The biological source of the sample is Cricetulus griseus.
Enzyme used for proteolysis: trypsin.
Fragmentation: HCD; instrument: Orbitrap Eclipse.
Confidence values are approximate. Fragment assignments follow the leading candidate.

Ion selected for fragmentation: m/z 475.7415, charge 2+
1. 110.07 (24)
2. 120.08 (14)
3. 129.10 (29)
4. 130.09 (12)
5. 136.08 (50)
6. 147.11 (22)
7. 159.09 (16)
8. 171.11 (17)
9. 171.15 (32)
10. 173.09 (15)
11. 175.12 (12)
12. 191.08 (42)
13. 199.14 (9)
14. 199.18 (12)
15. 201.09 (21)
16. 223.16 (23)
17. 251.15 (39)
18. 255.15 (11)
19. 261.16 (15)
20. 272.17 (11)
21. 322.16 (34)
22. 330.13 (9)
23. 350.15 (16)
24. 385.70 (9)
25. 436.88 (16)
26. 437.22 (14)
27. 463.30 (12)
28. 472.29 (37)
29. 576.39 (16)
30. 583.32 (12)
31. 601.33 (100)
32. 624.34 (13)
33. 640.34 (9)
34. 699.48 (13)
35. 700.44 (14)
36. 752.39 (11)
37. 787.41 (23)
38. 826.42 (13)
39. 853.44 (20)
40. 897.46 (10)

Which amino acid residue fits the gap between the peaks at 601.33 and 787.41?
Peak-to-peak difference 186.08; matches tryptophan (W), residue mass 186.08.

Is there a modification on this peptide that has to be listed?
No reportable modification.

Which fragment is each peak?
136.08 is imm(Y) | 159.09 is imm(W) | 175.12 is y(1)+ | 255.15 is y(2)-NH3+ | 272.17 is y(2)+ | 322.16 is a(2)+ | 350.15 is b(2)+ | 385.70 is y(6)-NH3++ | 472.29 is y(4)+ | 583.32 is y(5)-H2O+ | 601.33 is y(5)+ | 787.41 is y(6)+

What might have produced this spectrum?
1. YWETVPR - 99%

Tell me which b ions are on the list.
b2.

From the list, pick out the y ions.
y1, y2, y4, y5 and y6.

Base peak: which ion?
The ion at m/z 601.33 is y(5)+, corresponding to the last 5 residues (ETVPR), charge 1+.